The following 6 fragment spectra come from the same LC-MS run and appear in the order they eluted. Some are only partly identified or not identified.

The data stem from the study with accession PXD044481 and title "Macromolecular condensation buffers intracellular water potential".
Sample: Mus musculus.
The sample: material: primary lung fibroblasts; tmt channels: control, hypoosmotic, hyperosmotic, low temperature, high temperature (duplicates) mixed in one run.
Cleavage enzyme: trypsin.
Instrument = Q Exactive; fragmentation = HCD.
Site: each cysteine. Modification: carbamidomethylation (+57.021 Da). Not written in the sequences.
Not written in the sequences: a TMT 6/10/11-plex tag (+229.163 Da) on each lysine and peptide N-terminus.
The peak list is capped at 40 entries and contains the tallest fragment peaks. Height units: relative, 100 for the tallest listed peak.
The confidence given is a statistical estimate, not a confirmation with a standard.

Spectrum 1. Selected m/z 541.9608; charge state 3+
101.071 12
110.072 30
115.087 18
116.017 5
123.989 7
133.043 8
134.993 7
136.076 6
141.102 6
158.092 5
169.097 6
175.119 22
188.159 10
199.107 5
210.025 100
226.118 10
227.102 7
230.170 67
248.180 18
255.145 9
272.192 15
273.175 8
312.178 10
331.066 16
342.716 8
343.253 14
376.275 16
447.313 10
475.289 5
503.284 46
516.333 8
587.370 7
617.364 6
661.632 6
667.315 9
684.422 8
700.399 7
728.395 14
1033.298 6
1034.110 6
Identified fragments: no ion series assigned
What it could be: unidentified

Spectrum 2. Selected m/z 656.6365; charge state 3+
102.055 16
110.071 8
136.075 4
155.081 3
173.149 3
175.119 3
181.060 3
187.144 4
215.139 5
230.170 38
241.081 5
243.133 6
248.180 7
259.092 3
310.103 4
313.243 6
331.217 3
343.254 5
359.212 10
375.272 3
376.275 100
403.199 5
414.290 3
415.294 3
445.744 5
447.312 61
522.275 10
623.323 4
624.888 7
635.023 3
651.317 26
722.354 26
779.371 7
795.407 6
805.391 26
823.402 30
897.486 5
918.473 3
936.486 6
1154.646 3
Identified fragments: no ion series assigned
What it could be: unknown

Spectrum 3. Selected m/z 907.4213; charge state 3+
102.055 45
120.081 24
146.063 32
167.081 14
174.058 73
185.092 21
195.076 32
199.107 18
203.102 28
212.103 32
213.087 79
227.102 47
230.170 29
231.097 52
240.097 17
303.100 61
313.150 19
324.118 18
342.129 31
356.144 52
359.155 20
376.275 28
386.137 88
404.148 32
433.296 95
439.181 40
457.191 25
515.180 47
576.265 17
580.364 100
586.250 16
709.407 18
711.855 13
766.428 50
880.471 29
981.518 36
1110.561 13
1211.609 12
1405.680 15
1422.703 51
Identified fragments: no ion series assigned
What it could be: none found

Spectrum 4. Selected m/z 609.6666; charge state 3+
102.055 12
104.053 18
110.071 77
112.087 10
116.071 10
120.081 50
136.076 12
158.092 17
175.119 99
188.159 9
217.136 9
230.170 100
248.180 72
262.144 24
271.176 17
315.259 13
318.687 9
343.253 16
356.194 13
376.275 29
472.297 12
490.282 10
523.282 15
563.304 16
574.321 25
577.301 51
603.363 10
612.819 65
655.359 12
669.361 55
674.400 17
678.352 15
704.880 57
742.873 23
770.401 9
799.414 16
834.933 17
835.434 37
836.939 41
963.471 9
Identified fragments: 175.119 [y1 +R], 603.363 [y5], 523.282 [y9^2], 678.352 [y11^2 +YF], 742.873 [y12^2 +E], 343.253 [b1 +L], 472.297 [b2 +E], 158.092 [y1-NH3], 271.176 [y2-NH3], 315.259 [a1], 102.055 [Imm-E], 104.053 [Imm-M], 112.087 [Imm-R-NH3], 120.081 [Imm-F], 136.076 [Imm-Y], 230.170 [cleaved tag]
What it could be:
  LEYFEEALALMLR, long shot, 35%

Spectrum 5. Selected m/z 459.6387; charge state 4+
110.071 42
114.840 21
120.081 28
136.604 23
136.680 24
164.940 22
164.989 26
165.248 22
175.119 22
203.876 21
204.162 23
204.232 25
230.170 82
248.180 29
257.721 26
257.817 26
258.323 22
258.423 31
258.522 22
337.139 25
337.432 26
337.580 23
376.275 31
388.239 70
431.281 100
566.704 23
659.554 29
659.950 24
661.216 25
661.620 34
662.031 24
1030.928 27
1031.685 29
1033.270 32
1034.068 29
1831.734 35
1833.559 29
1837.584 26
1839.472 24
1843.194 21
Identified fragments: no ion series assigned
What it could be: unknown

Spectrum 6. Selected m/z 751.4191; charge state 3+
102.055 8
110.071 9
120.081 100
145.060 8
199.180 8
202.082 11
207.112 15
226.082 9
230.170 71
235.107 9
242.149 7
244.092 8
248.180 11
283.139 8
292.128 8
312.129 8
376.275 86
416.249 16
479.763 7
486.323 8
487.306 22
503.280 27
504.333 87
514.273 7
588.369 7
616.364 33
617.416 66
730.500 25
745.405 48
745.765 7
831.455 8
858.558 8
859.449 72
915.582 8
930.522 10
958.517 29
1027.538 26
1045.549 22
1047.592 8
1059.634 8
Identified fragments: no ion series assigned
What it could be: unassigned